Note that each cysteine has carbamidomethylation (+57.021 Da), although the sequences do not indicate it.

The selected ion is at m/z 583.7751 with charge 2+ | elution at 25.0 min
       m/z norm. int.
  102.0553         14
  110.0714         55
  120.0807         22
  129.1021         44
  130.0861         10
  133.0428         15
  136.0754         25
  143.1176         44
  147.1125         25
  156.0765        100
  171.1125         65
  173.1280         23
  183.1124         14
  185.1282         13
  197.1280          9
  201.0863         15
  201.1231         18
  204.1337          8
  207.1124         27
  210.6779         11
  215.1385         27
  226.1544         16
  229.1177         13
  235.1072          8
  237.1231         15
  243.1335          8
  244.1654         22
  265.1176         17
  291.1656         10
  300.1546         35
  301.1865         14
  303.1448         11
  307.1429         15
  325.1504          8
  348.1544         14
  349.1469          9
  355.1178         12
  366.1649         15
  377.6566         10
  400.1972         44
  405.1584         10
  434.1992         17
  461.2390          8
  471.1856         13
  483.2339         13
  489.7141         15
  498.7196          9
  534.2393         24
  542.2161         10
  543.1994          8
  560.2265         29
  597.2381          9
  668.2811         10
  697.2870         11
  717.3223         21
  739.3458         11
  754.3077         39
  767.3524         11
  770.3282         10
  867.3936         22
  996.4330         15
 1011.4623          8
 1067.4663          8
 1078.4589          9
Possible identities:
#1 VAELGHCPFH - 99%
Error: +1.5 ppm | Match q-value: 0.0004 | Peptide ends: one end was not made by the enzyme | Residues the ladder does not order: none
Fragment assignments:
156.0765 y1
303.1448 y2
400.1972 y3
560.2265 y4
697.2870 y5
349.1469 y5(2+)
754.3077 y6
377.6566 y6(2+)
867.3936 y7
434.1992 y7(2+)
996.4330 y8
498.7196 y8(2+)
1067.4663 y9
534.2393 y9(2+)
171.1125 b2
300.1546 b3
767.3524 b7
1011.4623 b9
542.2161 y4-H2O
489.7141 y8-H2O(2+)
143.1176 a2
201.0863 internal-AE
215.1385 internal-EL-CO
243.1335 internal-EL
355.1178 internal-GHC
405.1584 internal-CPF
102.0553 E immonium
110.0714 H immonium
120.0807 F immonium
133.0428 C(cam) immonium

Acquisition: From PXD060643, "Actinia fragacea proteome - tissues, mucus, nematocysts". The material is from Actinia fragacea. The sample: extract: SDT buffer protein extract, trypsin digest. The proteins underwent trypsin digestion. Analysis was carried out on Q Exactive HF.